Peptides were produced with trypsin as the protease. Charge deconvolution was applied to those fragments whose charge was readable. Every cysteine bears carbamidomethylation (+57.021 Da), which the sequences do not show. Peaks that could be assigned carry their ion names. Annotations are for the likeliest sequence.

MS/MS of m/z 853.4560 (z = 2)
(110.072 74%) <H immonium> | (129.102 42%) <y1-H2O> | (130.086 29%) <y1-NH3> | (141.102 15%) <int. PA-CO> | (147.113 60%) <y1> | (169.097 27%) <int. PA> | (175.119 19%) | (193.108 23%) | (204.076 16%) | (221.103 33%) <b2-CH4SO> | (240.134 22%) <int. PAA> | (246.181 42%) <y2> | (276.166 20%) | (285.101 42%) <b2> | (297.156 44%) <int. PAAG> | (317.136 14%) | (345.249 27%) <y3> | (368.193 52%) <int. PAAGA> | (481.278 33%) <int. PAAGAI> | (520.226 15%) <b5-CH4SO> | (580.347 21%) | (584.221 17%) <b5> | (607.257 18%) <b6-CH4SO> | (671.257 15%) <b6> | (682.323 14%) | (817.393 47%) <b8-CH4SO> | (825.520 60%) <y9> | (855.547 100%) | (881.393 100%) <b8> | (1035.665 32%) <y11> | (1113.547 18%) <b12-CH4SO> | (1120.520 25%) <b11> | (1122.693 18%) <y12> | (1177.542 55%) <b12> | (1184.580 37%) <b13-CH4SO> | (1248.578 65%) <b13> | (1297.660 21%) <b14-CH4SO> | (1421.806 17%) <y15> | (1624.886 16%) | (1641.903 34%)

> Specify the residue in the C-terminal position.
Lysine, written K.

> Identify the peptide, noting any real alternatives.
- HM[Oxidation]NGQSPIPAAGAIVVK (near certain)

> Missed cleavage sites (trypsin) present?
Count: 0.

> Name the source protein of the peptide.
ELAV-like protein 1 (LOC118267437, A0A9R0EJ76, Spodoptera frugiperda), residues 157 to 173 (not unique: other genes encoding it, 2).

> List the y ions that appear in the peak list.
y1, y2, y3, y9, y11, y12 and y15.

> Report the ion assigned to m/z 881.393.
The ion at m/z 881.393 is b8, corresponding to the first 8 residues (HMNGQSPI), charge 1+.